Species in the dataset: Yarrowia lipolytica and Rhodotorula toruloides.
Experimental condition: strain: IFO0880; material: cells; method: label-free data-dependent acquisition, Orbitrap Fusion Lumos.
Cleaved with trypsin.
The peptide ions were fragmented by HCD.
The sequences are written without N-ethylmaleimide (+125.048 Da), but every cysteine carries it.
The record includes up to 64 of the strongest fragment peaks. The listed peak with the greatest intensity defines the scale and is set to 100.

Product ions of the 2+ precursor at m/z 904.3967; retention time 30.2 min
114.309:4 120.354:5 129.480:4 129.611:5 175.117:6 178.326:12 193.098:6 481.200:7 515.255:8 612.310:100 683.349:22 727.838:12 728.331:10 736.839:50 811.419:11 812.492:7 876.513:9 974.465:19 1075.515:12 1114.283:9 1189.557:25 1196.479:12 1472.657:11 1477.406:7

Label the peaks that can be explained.
175.117 (y1), 193.098 (a2), 515.255 (y4), 612.310 (y5), 683.349 (y6), 727.838 (y13-H2O++), 728.331 (y13-NH3++), 736.839 (y13++), 974.465 (y8), 1075.515 (y9), 1189.557 (y10), 1196.479 (b11), 1472.657 (y13)

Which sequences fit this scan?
{"GYDPGENTYQAPPQDR": "almost certain"}

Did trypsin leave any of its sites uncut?
It has none.

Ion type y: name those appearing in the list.
y1, y4, y5, y6, y8, y9, y10 and y13.